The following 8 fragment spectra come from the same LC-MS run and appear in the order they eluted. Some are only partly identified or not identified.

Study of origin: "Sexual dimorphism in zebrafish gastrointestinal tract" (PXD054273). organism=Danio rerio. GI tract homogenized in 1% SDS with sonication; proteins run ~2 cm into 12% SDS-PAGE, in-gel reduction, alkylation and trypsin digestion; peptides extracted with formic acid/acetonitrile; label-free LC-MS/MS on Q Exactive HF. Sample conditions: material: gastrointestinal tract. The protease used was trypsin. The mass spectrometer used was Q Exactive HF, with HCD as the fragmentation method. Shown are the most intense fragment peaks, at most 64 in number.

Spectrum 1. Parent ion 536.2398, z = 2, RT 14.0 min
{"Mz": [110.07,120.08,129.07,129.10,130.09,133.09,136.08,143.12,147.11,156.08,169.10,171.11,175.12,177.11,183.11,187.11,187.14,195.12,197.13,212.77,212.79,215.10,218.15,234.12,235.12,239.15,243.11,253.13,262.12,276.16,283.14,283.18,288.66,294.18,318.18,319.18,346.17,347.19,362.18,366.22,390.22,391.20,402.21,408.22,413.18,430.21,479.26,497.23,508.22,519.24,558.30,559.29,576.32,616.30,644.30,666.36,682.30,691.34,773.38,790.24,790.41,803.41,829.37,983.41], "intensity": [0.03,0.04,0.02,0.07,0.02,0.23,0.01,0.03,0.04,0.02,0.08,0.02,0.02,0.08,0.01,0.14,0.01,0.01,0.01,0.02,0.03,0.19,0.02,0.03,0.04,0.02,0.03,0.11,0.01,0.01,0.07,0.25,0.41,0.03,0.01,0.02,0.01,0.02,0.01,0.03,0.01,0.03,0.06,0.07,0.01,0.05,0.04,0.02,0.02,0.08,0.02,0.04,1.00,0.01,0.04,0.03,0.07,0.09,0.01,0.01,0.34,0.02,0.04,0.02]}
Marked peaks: {"147.11": "y1 +K", "276.16": "y2 +E", "347.19": "y3 +A", "519.24": "y5 +GD", "682.30": "y6 +Y", "829.37": "y7 +F", "129.07": "b2 +AG", "243.11": "b3 +N", "129.10": "y1-H2O", "130.09": "y1-NH3", "983.41": "y9-NH3", "120.08": "immonium F", "136.08": "immonium Y"}
Interpretation: AGNFYGDAEK (prob. 0.90)
Calculated mass: 1070.4669 Da | Precursor error: -1.7 ppm | Backbone bonds with an ion: 7 of 9 | Measured neutral mass: 1070.465 Da

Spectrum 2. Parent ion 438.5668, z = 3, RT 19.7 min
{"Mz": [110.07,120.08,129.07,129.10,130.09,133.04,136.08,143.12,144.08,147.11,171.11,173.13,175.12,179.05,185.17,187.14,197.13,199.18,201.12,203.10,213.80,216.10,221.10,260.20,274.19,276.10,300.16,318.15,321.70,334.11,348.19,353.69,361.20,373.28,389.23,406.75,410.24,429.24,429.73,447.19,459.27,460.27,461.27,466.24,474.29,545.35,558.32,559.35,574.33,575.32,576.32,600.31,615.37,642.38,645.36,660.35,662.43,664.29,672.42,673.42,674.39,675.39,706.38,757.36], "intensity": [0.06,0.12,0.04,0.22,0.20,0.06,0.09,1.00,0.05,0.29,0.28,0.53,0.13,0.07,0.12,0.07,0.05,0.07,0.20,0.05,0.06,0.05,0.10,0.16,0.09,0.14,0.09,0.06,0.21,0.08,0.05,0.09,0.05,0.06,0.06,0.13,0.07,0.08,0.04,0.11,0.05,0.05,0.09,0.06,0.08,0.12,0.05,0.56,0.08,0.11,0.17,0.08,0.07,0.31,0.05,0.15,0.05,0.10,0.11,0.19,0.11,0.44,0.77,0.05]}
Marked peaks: no assignments
Interpretation: unknown
Measured neutral mass: 1312.679 Da

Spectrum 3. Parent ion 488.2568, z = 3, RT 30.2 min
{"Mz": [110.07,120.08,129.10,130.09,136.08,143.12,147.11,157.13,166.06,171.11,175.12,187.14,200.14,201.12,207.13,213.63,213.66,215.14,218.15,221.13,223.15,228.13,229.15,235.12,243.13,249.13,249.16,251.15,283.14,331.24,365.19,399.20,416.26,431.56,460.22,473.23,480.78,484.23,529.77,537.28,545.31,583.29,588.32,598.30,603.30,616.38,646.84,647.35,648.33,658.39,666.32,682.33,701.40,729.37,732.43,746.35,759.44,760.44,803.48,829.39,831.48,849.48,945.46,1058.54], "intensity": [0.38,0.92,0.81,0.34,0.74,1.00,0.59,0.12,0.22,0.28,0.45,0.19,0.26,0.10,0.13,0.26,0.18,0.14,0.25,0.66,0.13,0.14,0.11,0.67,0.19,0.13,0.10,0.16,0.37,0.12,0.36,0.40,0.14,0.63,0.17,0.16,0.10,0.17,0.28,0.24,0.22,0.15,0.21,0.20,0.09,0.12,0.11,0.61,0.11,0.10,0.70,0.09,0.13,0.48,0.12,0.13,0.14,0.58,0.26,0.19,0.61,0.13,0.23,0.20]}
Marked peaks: {"175.12": "y1 +R", "484.23": "y3 +H[Carbamidomethyl]D", "583.29": "y4 +V", "746.35": "y5 +Y", "945.46": "y7 +AQ", "473.23": "y7++", "1058.54": "y8 +L", "529.77": "y8++", "598.30": "y9++ +H", "399.20": "y9+++", "646.84": "y10++ +P", "431.56": "y10+++", "171.11": "b2 +GI", "283.14": "y4-H2O++", "143.12": "a2", "110.07": "immonium H", "136.08": "immonium Y"}
Interpretation: GIPHLAQYVH[Carbamidomethyl]DR (prob. 0.50); else GIPHLAQYVHD[Carbamidomethyl]R (prob. 0.20)
Same sequence; the site is what is uncertain.
Measured neutral mass: 1461.749 Da

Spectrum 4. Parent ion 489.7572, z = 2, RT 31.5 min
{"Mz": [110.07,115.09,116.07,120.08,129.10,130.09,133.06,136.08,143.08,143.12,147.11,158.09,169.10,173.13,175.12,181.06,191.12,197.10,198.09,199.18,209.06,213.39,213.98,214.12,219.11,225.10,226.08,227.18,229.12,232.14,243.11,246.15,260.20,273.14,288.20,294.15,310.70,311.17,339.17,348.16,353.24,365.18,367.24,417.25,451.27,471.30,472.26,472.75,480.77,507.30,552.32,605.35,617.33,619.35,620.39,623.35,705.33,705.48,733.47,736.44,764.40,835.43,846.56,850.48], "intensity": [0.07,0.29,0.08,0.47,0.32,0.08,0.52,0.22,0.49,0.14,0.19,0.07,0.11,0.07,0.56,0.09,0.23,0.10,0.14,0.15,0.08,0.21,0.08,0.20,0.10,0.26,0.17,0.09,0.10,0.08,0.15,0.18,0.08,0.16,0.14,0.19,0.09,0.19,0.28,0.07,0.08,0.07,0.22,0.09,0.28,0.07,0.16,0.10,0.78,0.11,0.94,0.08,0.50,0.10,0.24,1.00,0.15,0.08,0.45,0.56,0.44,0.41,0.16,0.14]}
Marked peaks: {"175.12": "y1 +R", "417.25": "y3 +LE", "617.33": "y5 +EA", "764.40": "y6 +F", "835.43": "y7 +A", "143.08": "b2 +AA", "214.12": "b3 +A", "158.09": "y1-NH3", "115.09": "a2", "348.16": "int AFE", "120.08": "immonium F"}
Interpretation: AAAFEALER via the M+1 peak (prob. 0.99)
Calculated mass: 976.4978 Da | Backbone bonds with an ion: 5 of 8 | Measured neutral mass: 977.500 Da (M+1 peak)

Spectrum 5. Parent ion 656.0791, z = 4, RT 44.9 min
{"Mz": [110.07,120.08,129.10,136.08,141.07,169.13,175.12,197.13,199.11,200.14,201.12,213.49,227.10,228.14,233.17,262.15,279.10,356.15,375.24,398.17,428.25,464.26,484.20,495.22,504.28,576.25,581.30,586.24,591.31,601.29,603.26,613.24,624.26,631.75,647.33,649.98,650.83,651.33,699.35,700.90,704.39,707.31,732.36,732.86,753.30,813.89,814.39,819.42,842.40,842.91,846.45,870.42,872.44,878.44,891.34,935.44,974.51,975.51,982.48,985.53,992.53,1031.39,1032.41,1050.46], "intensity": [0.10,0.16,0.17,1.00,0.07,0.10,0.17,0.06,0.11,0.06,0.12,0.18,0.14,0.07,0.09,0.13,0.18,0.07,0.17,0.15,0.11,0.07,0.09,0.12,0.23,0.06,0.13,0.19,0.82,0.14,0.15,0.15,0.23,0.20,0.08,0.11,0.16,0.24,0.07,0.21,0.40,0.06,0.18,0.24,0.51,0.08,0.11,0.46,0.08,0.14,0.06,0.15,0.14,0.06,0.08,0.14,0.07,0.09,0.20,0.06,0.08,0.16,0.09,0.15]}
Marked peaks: {"601.29": "y10++", "650.83": "y11++ +V", "732.36": "y12++ +Y", "813.89": "y13++ +Y", "842.40": "y14++ +G", "992.53": "b11", "129.10": "y1-H2O", "846.45": "b9-H2O", "974.51": "b11-H2O", "110.07": "immonium H", "136.08": "immonium Y", "651.33": "y11++ iso1", "732.86": "y12++ iso1", "814.39": "y13++ iso1", "842.91": "y14++ iso1", "975.51": "b11-H2O iso1"}
Interpretation: ETGVHVIAGAGYYVDVTHSEETRK via the M+3 peak (prob. 0.90)
Calculated mass: 2617.2772 Da | Backbone bonds with an ion: 5 of 23 | Measured neutral mass: 2620.287 Da (M+3 peak)

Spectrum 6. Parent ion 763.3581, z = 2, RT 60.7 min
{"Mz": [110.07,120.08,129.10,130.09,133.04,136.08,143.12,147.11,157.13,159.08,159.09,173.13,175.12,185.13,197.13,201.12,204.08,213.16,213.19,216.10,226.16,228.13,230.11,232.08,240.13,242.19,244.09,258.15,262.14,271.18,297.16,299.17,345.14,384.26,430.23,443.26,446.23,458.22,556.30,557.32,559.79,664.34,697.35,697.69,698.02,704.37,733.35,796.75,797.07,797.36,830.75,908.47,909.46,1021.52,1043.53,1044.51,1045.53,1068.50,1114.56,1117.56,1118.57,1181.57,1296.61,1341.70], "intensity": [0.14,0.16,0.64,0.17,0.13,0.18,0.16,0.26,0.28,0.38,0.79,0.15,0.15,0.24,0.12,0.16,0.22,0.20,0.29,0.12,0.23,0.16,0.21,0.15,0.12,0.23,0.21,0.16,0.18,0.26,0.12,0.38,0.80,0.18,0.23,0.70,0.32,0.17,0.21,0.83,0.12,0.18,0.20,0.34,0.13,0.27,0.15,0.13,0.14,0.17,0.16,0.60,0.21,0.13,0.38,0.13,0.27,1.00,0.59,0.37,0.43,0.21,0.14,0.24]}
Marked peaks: {"147.11": "y1 +K", "443.26": "y4 +PAQ", "704.37": "y6 +FN", "908.47": "y8 +GF", "1068.50": "y9 +C[Carbamidomethyl]", "1181.57": "y10 +I", "1296.61": "y11 +D", "159.08": "b2 +TG", "230.11": "b3 +A", "345.14": "b4 +D", "458.22": "b5 +I", "129.10": "y1-H2O", "130.09": "y1-NH3", "258.15": "y2-NH3", "446.23": "y8-NH3++", "430.23": "a5", "244.09": "int GAD", "297.16": "int PAQ", "120.08": "immonium F", "133.04": "immonium C(cam)"}
Interpretation: TGADIC[Carbamidomethyl]GFFNPAQK (prob. 0.99)
Calculated mass: 1524.7031 Da | Precursor error: -1.0 ppm | Backbone bonds with an ion: 8 of 13 | Measured neutral mass: 1524.702 Da

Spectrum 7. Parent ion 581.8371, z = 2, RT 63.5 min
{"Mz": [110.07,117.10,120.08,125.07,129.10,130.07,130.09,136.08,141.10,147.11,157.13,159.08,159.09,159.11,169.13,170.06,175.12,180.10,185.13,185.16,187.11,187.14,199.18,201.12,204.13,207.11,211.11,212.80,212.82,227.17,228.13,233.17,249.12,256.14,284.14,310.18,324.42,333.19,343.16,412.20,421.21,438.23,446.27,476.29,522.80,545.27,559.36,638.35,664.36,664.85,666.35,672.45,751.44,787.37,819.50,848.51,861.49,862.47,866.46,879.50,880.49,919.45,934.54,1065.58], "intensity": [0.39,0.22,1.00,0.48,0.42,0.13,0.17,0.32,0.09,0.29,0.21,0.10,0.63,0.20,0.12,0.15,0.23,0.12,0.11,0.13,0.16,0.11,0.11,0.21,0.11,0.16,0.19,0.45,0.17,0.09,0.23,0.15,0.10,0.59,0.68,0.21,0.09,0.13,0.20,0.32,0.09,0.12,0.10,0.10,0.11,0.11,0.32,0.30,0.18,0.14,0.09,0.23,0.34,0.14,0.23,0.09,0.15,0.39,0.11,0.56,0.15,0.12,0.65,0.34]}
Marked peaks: {"175.12": "y1 +R", "333.19": "y3 +AS", "446.27": "y4 +L", "559.36": "y5 +L", "672.45": "y6 +I", "819.50": "y7 +F", "934.54": "y8 +D", "228.13": "b2 +VQ", "343.16": "b3 +D", "522.80": "y9-H2O++", "211.11": "b2-NH3", "120.08": "immonium F"}
Interpretation: VQDFILLASR via the M+1 peak (prob. 0.99)
Calculated mass: 1160.6554 Da | Backbone bonds with an ion: 7 of 9 | Measured neutral mass: 1161.660 Da (M+1 peak)

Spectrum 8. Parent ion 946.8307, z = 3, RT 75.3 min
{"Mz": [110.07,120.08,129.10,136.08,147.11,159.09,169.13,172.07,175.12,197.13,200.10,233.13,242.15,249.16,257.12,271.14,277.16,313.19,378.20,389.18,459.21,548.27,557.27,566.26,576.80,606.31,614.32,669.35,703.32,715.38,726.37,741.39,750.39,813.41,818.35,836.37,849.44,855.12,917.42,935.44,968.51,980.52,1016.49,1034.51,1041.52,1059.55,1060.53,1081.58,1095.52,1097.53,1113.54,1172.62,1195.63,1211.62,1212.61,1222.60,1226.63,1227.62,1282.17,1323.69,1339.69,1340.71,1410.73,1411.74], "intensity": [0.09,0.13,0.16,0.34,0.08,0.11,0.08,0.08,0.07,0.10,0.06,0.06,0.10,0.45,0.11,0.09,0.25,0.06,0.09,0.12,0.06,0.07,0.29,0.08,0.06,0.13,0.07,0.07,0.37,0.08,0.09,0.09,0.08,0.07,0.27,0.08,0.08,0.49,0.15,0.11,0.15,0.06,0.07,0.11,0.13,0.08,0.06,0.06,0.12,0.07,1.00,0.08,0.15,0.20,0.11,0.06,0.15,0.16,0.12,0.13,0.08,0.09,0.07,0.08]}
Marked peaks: {"147.11": "y1 +K", "566.26": "y5", "703.32": "y6 +H", "818.35": "y7 +D", "917.42": "y8 +V", "459.21": "y8++", "1016.49": "y9 +V", "1113.54": "y10 +P", "557.27": "y10++", "1226.63": "y11 +L", "1339.69": "y12 +L", "1410.73": "y13 +A", "277.16": "b2 +LY", "378.20": "b3 +T", "1059.55": "b10", "1172.62": "b11 +L", "129.10": "y1-H2O", "1095.52": "y10-H2O", "548.27": "y10-H2O++", "813.41": "b8-H2O", "1041.52": "b10-H2O", "249.16": "a2", "169.13": "int PV-CO", "197.13": "int PV", "200.10": "int QA", "242.15": "int LQ", "257.12": "int QQ", "313.19": "int QAL", "110.07": "immonium H", "136.08": "immonium Y", "1227.62": "y11 iso1", "1340.71": "y12 iso1", "1411.74": "y13 iso1"}
Interpretation: LYTN[Deamidated]GPLADILQQALLPVVDHATC[Carbamidomethyl]SK (prob. 0.90)
Calculated mass: 2837.4633 Da | Precursor error: +2.4 ppm | Backbone bonds with an ion: 14 of 25 | Measured neutral mass: 2837.470 Da